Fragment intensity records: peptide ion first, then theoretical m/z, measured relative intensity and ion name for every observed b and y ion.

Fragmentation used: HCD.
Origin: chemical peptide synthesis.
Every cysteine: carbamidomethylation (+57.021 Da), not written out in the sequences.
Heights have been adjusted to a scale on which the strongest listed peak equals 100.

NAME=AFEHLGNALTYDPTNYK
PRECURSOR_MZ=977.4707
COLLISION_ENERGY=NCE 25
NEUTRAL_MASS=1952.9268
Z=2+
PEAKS
mass=147.113, int=4, assignment=y1
mass=219.113, int=2, assignment=b2
mass=310.176, int=9, assignment=y2
mass=348.155, int=1, assignment=b3
mass=424.219, int=7, assignment=y3
mass=485.214, int=25, assignment=b4
mass=525.267, int=2, assignment=y4
mass=598.298, int=37, assignment=b5
mass=622.320, int=100, assignment=y5
mass=655.320, int=8, assignment=b6
mass=666.815, int=1, assignment=b12^2+
mass=737.346, int=12, assignment=y6
mass=765.865, int=1, assignment=b14^2+
mass=769.363, int=8, assignment=b7
mass=803.897, int=25, assignment=y14^2+
mass=822.886, int=1, assignment=b15^2+
mass=840.400, int=16, assignment=b8
mass=868.418, int=8, assignment=y15^2+
mass=900.410, int=7, assignment=y7
mass=904.418, int=5, assignment=b16^2+
mass=941.952, int=1, assignment=y16^2+
mass=953.484, int=16, assignment=b9
mass=1001.457, int=15, assignment=y8
mass=1054.532, int=6, assignment=b10
mass=1114.542, int=11, assignment=y9
mass=1185.579, int=7, assignment=y10
mass=1217.595, int=5, assignment=b11
mass=1299.622, int=5, assignment=y11
mass=1332.622, int=40, assignment=b12
mass=1356.643, int=30, assignment=y12
mass=1429.675, int=1, assignment=b13
mass=1469.727, int=10, assignment=y13
mass=1530.722, int=1, assignment=b14
mass=1606.786, int=1, assignment=y14
mass=1644.765, int=2, assignment=b15
mass=1807.829, int=1, assignment=b16

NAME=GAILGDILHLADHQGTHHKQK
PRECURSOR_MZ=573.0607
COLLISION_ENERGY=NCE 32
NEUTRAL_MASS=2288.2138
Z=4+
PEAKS
mass=129.066, int=9, assignment=b2
mass=147.113, int=14, assignment=y1
mass=242.150, int=53, assignment=b3
mass=275.171, int=6, assignment=y2
mass=355.234, int=7, assignment=b4
mass=403.266, int=4, assignment=y3
mass=418.230, int=2, assignment=y7^2+
mass=482.260, int=6, assignment=y8^2+
mass=512.931, int=9, assignment=y13^3+
mass=538.286, int=3, assignment=b16^3+
mass=550.625, int=9, assignment=y14^3+
mass=550.789, int=18, assignment=y9^2+
mass=588.320, int=9, assignment=y15^3+
mass=608.302, int=5, assignment=y10^2+
mass=626.662, int=11, assignment=y16^3+
mass=643.821, int=16, assignment=y11^2+
mass=645.670, int=100, assignment=y17^3+
mass=683.364, int=89, assignment=y18^3+
mass=700.363, int=23, assignment=y12^2+
mass=721.059, int=8, assignment=y19^3+
mass=768.893, int=34, assignment=y13^2+
mass=778.432, int=5, assignment=y6
mass=825.435, int=16, assignment=y14^2+
mass=835.453, int=12, assignment=y7
mass=881.977, int=3, assignment=y15^2+
mass=968.001, int=9, assignment=y17^2+

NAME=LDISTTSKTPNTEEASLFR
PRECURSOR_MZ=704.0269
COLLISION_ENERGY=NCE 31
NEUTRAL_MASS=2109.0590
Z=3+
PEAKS
mass=175.119, int=39, assignment=y1
mass=229.118, int=61, assignment=b2
mass=342.202, int=10, assignment=b3
mass=429.234, int=23, assignment=b4
mass=582.288, int=20, assignment=y10^2+
mass=593.341, int=29, assignment=y5
mass=694.849, int=26, assignment=b13^2+
mass=696.859, int=27, assignment=y12^2+
mass=722.383, int=42, assignment=y6
mass=740.376, int=23, assignment=y13^2+
mass=790.899, int=29, assignment=y14^2+
mass=841.423, int=55, assignment=y15^2+
mass=851.426, int=68, assignment=y7
mass=884.939, int=100, assignment=y16^2+
mass=941.481, int=29, assignment=y17^2+
mass=952.473, int=21, assignment=y8
mass=998.995, int=17, assignment=y18^2+
mass=1163.569, int=90, assignment=y10
mass=1264.617, int=29, assignment=y11

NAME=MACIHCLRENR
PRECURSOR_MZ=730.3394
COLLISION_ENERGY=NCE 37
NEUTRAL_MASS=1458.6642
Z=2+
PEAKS
mass=175.119, int=100, assignment=y1
mass=203.085, int=19, assignment=b2
mass=289.162, int=70, assignment=y2
mass=363.116, int=92, assignment=b3
mass=418.204, int=12, assignment=y3
mass=549.285, int=15, assignment=y8^2+
mass=613.258, int=17, assignment=b5
mass=629.301, int=18, assignment=y9^2+
mass=664.819, int=18, assignment=y10^2+
mass=1171.517, int=15, assignment=b9
mass=1257.594, int=14, assignment=y9
mass=1285.560, int=19, assignment=b10

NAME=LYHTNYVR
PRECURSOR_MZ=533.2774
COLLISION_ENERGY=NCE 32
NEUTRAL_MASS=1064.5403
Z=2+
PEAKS
mass=175.119, int=12, assignment=y1
mass=274.187, int=2, assignment=y2
mass=277.155, int=3, assignment=b2
mass=395.204, int=100, assignment=y6^2+
mass=414.214, int=16, assignment=b3
mass=437.251, int=4, assignment=y3
mass=476.735, int=23, assignment=y7^2+
mass=515.261, int=2, assignment=b4
mass=551.294, int=20, assignment=y4
mass=629.304, int=1, assignment=b5
mass=652.341, int=74, assignment=y5
mass=789.400, int=54, assignment=y6
mass=792.367, int=2, assignment=b6
mass=952.464, int=7, assignment=y7

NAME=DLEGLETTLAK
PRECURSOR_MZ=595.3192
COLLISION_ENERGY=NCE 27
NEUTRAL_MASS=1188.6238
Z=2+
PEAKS
mass=147.113, int=6, assignment=y1
mass=218.150, int=10, assignment=y2
mass=229.118, int=69, assignment=b2
mass=331.234, int=6, assignment=y3
mass=331.690, int=1, assignment=y6^2+
mass=358.161, int=15, assignment=b3
mass=388.232, int=2, assignment=y7^2+
mass=415.182, int=13, assignment=b4
mass=416.742, int=1, assignment=y8^2+
mass=432.282, int=10, assignment=y4
mass=481.264, int=5, assignment=y9^2+
mass=528.266, int=5, assignment=b5
mass=533.329, int=24, assignment=y5
mass=537.806, int=2, assignment=y10^2+
mass=657.309, int=1, assignment=b6
mass=662.372, int=45, assignment=y6
mass=758.357, int=1, assignment=b7
mass=775.456, int=16, assignment=y7
mass=832.477, int=100, assignment=y8
mass=859.404, int=1, assignment=b8
mass=961.520, int=78, assignment=y9
mass=972.488, int=1, assignment=b9
mass=1043.526, int=1, assignment=b10

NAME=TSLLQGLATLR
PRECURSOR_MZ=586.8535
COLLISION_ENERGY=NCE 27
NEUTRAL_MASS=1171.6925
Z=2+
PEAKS
mass=175.119, int=11, assignment=y1
mass=189.087, int=14, assignment=b2
mass=288.203, int=7, assignment=y2
mass=302.171, int=44, assignment=b3
mass=379.730, int=6, assignment=y7^2+
mass=389.251, int=12, assignment=y3
mass=415.255, int=26, assignment=b4
mass=436.272, int=14, assignment=y8^2+
mass=460.288, int=27, assignment=y4
mass=492.814, int=11, assignment=y9^2+
mass=543.314, int=6, assignment=b5
mass=573.372, int=6, assignment=y5
mass=630.393, int=99, assignment=y6
mass=758.452, int=100, assignment=y7
mass=871.536, int=46, assignment=y8
mass=984.620, int=13, assignment=y9

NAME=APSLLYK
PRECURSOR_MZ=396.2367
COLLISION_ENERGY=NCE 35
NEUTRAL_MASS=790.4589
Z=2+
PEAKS
mass=147.113, int=50, assignment=y1
mass=169.097, int=20, assignment=b2
mass=256.129, int=4, assignment=b3
mass=310.176, int=95, assignment=y2
mass=360.718, int=69, assignment=y6^2+
mass=369.213, int=2, assignment=b4
mass=423.260, int=38, assignment=y3
mass=536.344, int=25, assignment=y4
mass=623.376, int=100, assignment=y5
mass=720.429, int=20, assignment=y6

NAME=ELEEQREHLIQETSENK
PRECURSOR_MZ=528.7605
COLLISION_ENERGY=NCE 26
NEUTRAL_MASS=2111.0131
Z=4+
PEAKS
mass=147.113, int=4, assignment=y1
mass=239.119, int=6, assignment=y4^2+
mass=243.134, int=3, assignment=b2
mass=261.156, int=20, assignment=y2
mass=289.643, int=8, assignment=y5^2+
mass=354.164, int=4, assignment=y6^2+
mass=390.198, int=11, assignment=y3
mass=418.193, int=2, assignment=y7^2+
mass=426.554, int=1, assignment=b10^3+
mass=477.230, int=100, assignment=y4
mass=495.255, int=3, assignment=y12^3+
mass=512.255, int=3, assignment=b12^3+
mass=526.244, int=7, assignment=b8^2+
mass=537.941, int=2, assignment=y13^3+
mass=574.948, int=5, assignment=b14^3+
mass=578.278, int=48, assignment=y5
mass=580.955, int=5, assignment=y14^3+
mass=582.786, int=11, assignment=b9^2+
mass=617.962, int=8, assignment=b15^3+
mass=623.969, int=30, assignment=y15^3+
mass=639.328, int=22, assignment=b10^2+
mass=661.664, int=7, assignment=y16^3+
mass=703.357, int=6, assignment=b11^2+
mass=707.321, int=22, assignment=y6
mass=767.878, int=6, assignment=b12^2+
mass=835.379, int=9, assignment=y7

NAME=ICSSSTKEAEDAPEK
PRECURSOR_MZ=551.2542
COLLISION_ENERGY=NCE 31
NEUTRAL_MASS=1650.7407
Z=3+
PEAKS
mass=147.113, int=11, assignment=y1
mass=274.122, int=17, assignment=b2
mass=373.208, int=12, assignment=y3
mass=380.180, int=3, assignment=y7^2+
mass=444.245, int=14, assignment=y4
mass=508.748, int=5, assignment=y9^2+
mass=559.272, int=10, assignment=y5
mass=602.788, int=9, assignment=y11^2+
mass=646.304, int=13, assignment=y12^2+
mass=688.315, int=5, assignment=y6
mass=689.820, int=100, assignment=y13^2+
mass=759.352, int=10, assignment=y7
mass=769.836, int=67, assignment=y14^2+
mass=888.395, int=10, assignment=y8

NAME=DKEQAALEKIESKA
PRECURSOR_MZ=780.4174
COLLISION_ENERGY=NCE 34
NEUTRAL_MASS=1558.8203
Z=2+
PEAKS
mass=218.150, int=84, assignment=y2
mass=244.129, int=100, assignment=b2
mass=305.182, int=62, assignment=y3
mass=373.172, int=88, assignment=b3
mass=434.225, int=40, assignment=y4
mass=501.230, int=24, assignment=b4
mass=547.309, int=33, assignment=y5
mass=572.267, int=33, assignment=b5
mass=643.305, int=23, assignment=b6
mass=675.404, int=38, assignment=y6
mass=722.904, int=52, assignment=y13^2+
mass=735.894, int=41, assignment=b13^2+
mass=756.389, int=24, assignment=b7
mass=804.446, int=40, assignment=y7
mass=885.431, int=23, assignment=b8
mass=917.530, int=33, assignment=y8
mass=988.567, int=49, assignment=y9
mass=1059.604, int=34, assignment=y10
mass=1187.663, int=22, assignment=y11